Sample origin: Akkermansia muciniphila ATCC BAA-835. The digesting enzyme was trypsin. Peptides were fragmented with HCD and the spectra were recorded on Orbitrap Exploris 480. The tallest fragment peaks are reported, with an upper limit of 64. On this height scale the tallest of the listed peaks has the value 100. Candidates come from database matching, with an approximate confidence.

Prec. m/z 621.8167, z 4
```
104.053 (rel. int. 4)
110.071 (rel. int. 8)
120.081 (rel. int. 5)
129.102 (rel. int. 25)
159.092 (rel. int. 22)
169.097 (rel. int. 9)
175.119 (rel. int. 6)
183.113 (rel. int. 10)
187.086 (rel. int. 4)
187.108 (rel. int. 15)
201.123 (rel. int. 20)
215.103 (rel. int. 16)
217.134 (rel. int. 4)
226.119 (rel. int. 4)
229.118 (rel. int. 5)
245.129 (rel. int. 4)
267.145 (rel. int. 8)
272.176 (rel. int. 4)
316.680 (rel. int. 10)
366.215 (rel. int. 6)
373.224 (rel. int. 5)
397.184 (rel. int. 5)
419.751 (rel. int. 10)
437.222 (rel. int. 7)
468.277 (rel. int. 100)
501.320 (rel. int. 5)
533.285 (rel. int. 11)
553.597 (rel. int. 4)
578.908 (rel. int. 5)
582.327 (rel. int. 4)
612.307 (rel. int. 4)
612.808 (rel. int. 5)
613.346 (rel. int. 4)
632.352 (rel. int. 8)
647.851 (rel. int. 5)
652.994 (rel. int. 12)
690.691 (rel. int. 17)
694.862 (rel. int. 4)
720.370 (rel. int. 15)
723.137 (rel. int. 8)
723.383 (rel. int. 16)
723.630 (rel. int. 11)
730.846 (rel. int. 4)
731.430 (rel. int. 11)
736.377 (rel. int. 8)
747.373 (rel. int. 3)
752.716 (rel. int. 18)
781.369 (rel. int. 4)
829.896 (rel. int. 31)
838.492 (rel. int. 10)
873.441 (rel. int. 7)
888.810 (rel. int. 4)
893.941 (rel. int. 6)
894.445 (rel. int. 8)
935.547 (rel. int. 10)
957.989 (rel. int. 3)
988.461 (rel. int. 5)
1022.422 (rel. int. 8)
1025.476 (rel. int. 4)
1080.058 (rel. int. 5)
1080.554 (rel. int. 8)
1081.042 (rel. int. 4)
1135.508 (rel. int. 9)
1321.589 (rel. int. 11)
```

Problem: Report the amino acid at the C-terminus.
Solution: Arginine [R].

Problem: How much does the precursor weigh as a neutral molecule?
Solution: The neutral mass is 2483.238 Da, from (m/z − 1.00728) × 4.

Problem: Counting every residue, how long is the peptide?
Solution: It contains 19 residues.

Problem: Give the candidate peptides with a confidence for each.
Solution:
1. EVWIERDDFMLDPPKKYFR (prob. 99%)

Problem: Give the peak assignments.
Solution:
mz,ion
104.053,Imm-M
120.081,Imm-F
159.092,Imm-W
175.119,y1
201.123,a2
229.118,b2
397.184,b3-H2O
419.751,y6²⁺
468.277,y7²⁺
582.327,y9²⁺
613.346,y4
647.851,y10²⁺
652.994,y15³⁺
690.691,y16³⁺
752.716,y17³⁺
838.492,y6
935.547,y7
1025.476,b8-H2O
1321.589,b10

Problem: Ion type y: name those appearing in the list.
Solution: y1, y4, y6, y7, y9, y10, y15, y16 and y17.

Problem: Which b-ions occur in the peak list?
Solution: b2 and b10.

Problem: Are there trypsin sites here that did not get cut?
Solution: 3, located after R6, K15 and K16.